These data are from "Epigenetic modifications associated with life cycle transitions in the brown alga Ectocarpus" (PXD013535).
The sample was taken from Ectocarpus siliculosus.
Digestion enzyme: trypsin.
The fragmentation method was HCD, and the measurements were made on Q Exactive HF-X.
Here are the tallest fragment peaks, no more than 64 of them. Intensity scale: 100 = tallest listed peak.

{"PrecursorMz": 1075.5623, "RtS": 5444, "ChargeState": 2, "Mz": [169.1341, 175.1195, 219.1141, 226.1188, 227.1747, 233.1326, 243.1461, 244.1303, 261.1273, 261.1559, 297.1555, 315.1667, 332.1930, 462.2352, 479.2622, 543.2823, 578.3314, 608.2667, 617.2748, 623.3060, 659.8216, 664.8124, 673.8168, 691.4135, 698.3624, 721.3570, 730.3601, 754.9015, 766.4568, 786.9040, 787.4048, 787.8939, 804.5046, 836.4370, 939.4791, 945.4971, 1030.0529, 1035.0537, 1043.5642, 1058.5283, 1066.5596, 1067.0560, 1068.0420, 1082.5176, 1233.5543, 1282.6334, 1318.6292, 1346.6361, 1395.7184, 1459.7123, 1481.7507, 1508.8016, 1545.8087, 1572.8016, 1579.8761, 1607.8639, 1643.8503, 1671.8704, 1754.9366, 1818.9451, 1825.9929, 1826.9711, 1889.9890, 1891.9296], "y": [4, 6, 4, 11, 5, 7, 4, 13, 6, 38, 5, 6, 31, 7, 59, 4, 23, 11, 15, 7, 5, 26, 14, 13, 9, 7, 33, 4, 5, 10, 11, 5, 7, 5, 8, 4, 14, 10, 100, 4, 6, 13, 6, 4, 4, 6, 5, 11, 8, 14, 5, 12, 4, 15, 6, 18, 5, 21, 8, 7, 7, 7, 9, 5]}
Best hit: M[Oxidation]LNEDELRESILLVFANK, 99%
PTMs: oxidation on M1
Error: +0.5 ppm
Share of listed intensity explained: 82%
Bonds covered: 9 of 17
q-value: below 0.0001
Precursor neutral mass: 2149.110 Da
Order taken from the database: M1-L2, N3-D5, E6-S10, N17-K18
Assigned peaks: 261.16 = y2+ | 332.19 = y3+ | 479.26 = y4+ | 578.33 = y5+ | 691.41 = y6+ | 804.50 = y7+ | 766.46 = y13++ | 261.13 = b2+ | 1233.55 = b10+ | 617.27 = b10++ | 1346.64 = b11+ | 673.82 = b11++ | 1459.71 = b12+ | 730.36 = b12++ | 1572.80 = b13+ | 786.90 = b13++ | 1671.87 = b14+ | 836.44 = b14++ | 1818.95 = b15+ | 1889.99 = b16+ | 945.50 = b16++ | 243.15 = y2-H2O+ | 244.13 = y2-NH3+ | 315.17 = y3-NH3+ | 462.24 = y4-NH3+ | 1082.52 = b9-CH4SO+ | 608.27 = b10-H2O++ | 1282.63 = b11-CH4SO+ | 664.81 = b11-H2O++ | 1395.72 = b12-CH4SO+ | 721.36 = b12-H2O++ | 1508.80 = b13-CH4SO+ | 1607.86 = b14-CH4SO+ | 1754.94 = b15-CH4SO+ | 233.13 = a2+ | 1318.63 = a11+ | 1043.56 = parent-CH4SO++ | 1066.56 = parent-H2O++ | 1067.06 = parent-NH3++ | 219.11 = internal FA | 227.17 = internal IL | 787.40 = b13++ M+1